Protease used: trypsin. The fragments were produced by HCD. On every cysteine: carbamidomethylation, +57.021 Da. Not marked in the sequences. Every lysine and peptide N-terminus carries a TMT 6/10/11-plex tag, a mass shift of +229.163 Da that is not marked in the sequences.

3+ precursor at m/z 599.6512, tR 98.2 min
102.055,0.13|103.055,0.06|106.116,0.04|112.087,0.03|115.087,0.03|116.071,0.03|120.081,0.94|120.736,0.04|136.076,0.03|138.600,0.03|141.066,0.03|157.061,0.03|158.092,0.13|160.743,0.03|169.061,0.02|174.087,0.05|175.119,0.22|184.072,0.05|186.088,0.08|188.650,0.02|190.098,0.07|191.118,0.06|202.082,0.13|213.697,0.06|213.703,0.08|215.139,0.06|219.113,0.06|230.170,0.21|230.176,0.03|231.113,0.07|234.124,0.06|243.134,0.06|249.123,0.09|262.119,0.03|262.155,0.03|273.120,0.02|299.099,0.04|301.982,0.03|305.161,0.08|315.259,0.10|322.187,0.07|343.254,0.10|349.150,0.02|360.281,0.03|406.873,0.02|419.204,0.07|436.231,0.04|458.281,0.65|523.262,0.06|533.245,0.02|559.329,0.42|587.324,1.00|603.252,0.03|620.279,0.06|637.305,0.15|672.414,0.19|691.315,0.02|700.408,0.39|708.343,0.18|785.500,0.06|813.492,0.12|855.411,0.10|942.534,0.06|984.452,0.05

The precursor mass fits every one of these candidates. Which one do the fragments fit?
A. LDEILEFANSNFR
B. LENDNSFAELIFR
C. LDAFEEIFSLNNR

LDEILEFANSNFR, option A.

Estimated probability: 99%
Annotation: 102.055 immonium E, 112.087 immonium R-NH3, 120.081 immonium F, 158.092 y1-NH3+, 174.087 internal NS-CO, 175.119 y1+, 184.072 internal NS-H2O, 186.088 internal AN, 191.118 internal FA-CO, 202.082 internal NS, 215.139 internal EI-CO, 219.113 internal FA, 230.170 whole tag, 234.124 internal NF-CO, 243.134 internal EI, 262.119 internal NF, 273.120 internal ANS, 305.161 y2-NH3+, 315.259 a1+, 322.187 y2+, 343.254 b1+, 349.150 internal SNF, 419.204 y3-NH3+, 436.231 y3+, 458.281 b2+, 523.262 y4+, 559.329 a3+, 587.324 b3+, 620.279 y5-NH3+, 637.305 y5+, 672.414 a4+, 691.315 y6-NH3+, 700.408 b4+, 708.343 y6+, 785.500 a5+, 813.492 b5+, 855.411 y7+, 942.534 b6+, 984.452 y8+